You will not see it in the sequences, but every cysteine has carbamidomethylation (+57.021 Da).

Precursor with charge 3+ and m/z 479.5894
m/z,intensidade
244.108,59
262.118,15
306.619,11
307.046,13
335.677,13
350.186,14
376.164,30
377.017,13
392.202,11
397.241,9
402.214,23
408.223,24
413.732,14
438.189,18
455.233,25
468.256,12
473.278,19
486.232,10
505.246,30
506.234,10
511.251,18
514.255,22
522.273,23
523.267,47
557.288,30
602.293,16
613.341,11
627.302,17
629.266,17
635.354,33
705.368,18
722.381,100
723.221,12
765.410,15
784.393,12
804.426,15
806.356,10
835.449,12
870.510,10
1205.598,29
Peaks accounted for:
376.164,internal NFN
408.223,y3
455.233,b4-H2O
486.232,internal GWEL
505.246,y4-NH3
522.273,y4
602.293,b5
635.354,y5
705.368,y6-NH3
722.381,y6
784.393,b7-H2O
Proposed peptide: TKGWELSLNFNK
How sure: very likely, 90%
Close rivals: none
Formula: C66H101N17O19 | Calculated mass: 1435.7460 Da | Matched intensity: 38% | Protein's organism: Flavobacterium johnsoniae | Order not fixed by the main ion series: T1-E5, F10-K12

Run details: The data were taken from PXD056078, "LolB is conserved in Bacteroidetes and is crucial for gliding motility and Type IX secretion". The sample is from Flavobacterium johnsoniae. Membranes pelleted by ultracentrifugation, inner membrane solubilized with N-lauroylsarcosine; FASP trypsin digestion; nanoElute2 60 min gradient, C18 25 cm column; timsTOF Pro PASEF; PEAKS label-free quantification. The sample was digested using trypsin. For these measurements the instrument was timsTOF Pro.